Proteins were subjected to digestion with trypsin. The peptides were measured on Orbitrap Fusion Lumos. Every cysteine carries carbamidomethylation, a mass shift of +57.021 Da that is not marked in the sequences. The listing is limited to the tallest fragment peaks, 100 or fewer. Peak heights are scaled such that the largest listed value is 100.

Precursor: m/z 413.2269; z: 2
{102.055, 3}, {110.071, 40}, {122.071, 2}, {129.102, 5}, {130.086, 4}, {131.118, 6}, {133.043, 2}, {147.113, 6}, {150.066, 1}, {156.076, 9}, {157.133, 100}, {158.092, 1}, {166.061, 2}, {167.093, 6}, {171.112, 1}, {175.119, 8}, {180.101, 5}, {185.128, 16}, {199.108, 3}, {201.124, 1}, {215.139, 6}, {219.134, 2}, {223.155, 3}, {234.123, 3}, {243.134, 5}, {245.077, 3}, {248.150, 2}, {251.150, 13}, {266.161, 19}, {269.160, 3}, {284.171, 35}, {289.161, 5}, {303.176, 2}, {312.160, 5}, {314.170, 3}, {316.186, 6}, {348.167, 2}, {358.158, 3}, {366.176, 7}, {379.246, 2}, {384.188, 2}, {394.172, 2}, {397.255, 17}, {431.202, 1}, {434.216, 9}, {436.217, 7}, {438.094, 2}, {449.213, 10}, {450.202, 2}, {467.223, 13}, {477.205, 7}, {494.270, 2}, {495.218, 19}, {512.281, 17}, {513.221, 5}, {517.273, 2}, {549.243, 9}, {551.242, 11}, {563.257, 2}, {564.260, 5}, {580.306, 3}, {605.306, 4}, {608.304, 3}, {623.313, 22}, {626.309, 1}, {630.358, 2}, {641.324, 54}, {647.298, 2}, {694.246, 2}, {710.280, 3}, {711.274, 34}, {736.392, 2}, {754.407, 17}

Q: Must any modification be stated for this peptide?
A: No, nothing to report.

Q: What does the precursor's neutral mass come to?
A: 824.439 Da, obtained as 2 × (m/z − 1.00728).

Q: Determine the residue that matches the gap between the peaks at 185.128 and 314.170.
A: Peak-to-peak difference 129.042; matches glutamate (E), residue mass 129.043.

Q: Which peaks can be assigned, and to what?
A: {"102.055": "imm E", "110.071": "imm H", "129.102": "y1-H2O", "130.086": "y1-NH3", "147.113": "y1", "157.133": "a2", "185.128": "b2", "215.139": "internal LE-CO", "223.155": "internal LH-CO", "243.134": "internal LE", "245.077": "internal ED", "251.150": "internal LH", "266.161": "y2-H2O", "284.171": "y2", "312.160": "y5-H2O++", "314.170": "b3", "358.158": "internal LED", "366.176": "internal DLH", "379.246": "y3-H2O", "397.255": "y3", "494.270": "y4-H2O", "495.218": "internal EDLH", "512.281": "y4", "623.313": "y5-H2O", "641.324": "y5", "736.392": "y6-H2O", "754.407": "y6"}

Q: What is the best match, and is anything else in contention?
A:
1. ALEDLHK [98%]

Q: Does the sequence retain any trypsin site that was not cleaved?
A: No missed cleavages.

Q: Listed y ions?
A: y1, y2, y3, y4, y5 and y6.

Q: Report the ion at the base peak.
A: The signal at m/z 157.133 corresponds to a2, namely the first 2 residues (AL), charge 1+, minus CO.

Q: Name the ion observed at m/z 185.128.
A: m/z 185.128 = b2; the first 2 residues (AL), charge 1+.